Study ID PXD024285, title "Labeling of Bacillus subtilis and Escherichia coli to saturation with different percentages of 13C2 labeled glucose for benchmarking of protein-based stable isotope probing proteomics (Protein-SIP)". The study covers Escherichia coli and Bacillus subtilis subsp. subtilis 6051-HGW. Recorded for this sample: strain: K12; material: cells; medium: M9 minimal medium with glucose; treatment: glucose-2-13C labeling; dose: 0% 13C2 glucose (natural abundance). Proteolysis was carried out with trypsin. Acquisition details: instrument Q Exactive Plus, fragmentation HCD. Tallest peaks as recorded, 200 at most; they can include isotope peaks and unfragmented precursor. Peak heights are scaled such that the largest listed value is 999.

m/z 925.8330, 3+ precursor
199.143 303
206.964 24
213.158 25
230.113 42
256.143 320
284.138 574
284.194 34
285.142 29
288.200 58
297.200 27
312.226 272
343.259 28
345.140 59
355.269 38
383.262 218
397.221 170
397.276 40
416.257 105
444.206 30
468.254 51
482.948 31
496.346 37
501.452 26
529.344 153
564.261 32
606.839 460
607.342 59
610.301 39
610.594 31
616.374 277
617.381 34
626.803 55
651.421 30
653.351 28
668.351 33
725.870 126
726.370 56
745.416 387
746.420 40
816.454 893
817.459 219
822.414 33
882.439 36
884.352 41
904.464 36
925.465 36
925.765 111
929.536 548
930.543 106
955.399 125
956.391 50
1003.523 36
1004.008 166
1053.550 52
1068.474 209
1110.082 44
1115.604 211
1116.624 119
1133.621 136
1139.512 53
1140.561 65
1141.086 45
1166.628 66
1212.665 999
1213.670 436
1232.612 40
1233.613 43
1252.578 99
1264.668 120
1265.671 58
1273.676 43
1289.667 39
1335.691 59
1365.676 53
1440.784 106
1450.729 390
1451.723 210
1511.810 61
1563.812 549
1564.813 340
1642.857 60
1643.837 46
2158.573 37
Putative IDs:
1. VVLAIANDSHLMADLPWIAESIQLR, probability 0.99
Mods: none | Elemental formula: C125H203N33O36S | Calculated monoisotopic mass: 2774.4789 Da | Error: -0.6 ppm | Backbone bonds with an ion: 17 of 24 | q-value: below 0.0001 | Protein match: Phosphoenolpyruvate carboxylase (ppc, Q8X743) | Neutral mass: 2774.477 Da | Residues whose order the peaks leave open: A6-L11, L24-R25
Ions assigned: 199.14 (b2), 213.16 (int VL), 256.14 (int PW-CO), 284.14 (int PW), 284.19 (int VLA), 285.14 (int PW 13C), 288.20 (y2), 312.23 (b3), 355.27 (a4), 383.26 (b4), 397.22 (int LPW), 397.28 (int VLAI), 416.26 (y3), 496.35 (b5), 529.34 (y4), 606.84 (y10++), 607.34 (y10++ 13C), 616.37 (y5), 617.38 (y5 13C), 668.35 (b13++), 725.87 (b14++), 726.37 (b14++ 13C), 745.42 (y6), 746.42 (y6 13C), 816.45 (y7), 817.46 (y7 13C), 822.41 (b16-NH3++), 929.54 (y8), 930.54 (y8 13C), 1003.52 (b10-NH3), 1115.60 (y9), 1133.62 (b11), 1140.56 (y20++), 1212.67 (y10), 1213.67 (y10 13C), 1232.61 (y22++), 1264.67 (b12), 1265.67 (b12 13C), 1335.69 (b13), 1440.78 (y12), 1450.73 (b14), 1451.72 (b14 13C), 1511.81 (y13), 1563.81 (b15), 1564.81 (b15 13C), 1642.86 (y14), 1643.84 (b16-NH3)